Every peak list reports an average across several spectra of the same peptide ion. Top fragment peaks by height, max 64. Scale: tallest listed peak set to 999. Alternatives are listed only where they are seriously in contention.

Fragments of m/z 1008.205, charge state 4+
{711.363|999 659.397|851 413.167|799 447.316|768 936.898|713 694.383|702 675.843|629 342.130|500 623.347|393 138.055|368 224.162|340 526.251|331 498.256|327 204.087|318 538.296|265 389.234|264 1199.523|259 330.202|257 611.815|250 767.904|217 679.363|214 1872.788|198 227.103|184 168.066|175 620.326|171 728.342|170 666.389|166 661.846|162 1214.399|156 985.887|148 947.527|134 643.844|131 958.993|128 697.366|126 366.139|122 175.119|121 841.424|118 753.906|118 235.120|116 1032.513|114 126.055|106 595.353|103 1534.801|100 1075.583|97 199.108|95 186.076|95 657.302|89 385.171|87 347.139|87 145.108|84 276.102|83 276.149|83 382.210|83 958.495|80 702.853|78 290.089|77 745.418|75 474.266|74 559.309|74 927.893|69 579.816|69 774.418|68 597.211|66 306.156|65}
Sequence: (+144.10)-MLPHAPGVQM(+15.99)QAIPEDAIPEES(+79.97)GDEDEEDPDK(+144.10)R (prob. 99%)
Modified residues: an iTRAQ 4-plex tag on the N-terminus, oxidation on M10, phosphorylation on S22 and an iTRAQ 4-plex tag on K32 | Elemental formula: C160[13C]6H262N43[15N]2O65PS2 | Protein: Histone deacetylase 1 (Hdac1, O09106) | Residues: 372-404 | Species: Mus musculus
Peak identities: intact tag = 145.11; y(1)+ = 175.12; int PE-CO = 199.11; y(2)++ = 224.16; int PE = 227.10; int PH = 235.12; int QM(+15.99) = 276.10; b(1)+ = 276.15; int PHA = 306.16; y(4)++ = 330.20; int PED = 342.13; int M(+15.99)QA = 347.14; int PGVQ = 382.21; b(2)+ = 389.23; int PEDA = 413.17; y(2)+ = 447.32; b(8)++ = 474.27; int PEDAI = 526.25; b(9)++ = 538.30; a(4)+ = 595.35; b(10)++ = 611.82; b(4)+ = 623.35; int PGVQM(+15.99)Q = 657.30; y(4)+ = 659.40; a(5)+ = 666.39; b(11)++ = 675.84; b(5)+ = 694.38; b(12)-NH3++ = 702.85; b(12)++ = 711.36; b(13)++ = 767.90; y(5)+ = 774.42; y(15)-H3PO4++ = 936.90; b(8)+ = 947.53; y(15)++ = 985.89; y(7)+ = 1032.51; b(9)+ = 1075.58; y(20)-H3PO4++ = 1199.52; b(13)+ = 1534.80; y(15)-H3PO4+ = 1872.79

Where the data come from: Taxon: Mus musculus. The peptide ions were fragmented by HCD.